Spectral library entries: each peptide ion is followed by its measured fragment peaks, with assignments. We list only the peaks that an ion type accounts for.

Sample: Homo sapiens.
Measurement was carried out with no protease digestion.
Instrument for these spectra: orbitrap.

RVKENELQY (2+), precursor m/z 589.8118
136.076	994	immonium Y
182.081	264	y1
256.177	141	b2
292.130	281	y2-H2O
293.114	244	y2-NH3
495.304	100	b4-H2O
513.314	77	b4
627.358	128	b5
728.405	461	a6
738.391	195	b6-H2O
739.375	65	b6-NH3
756.398	778	b6
841.489	999	a7
852.459	104	b7-NH3
869.484	424	b7
969.550	127	a8
997.542	94	b8
Conf.: confident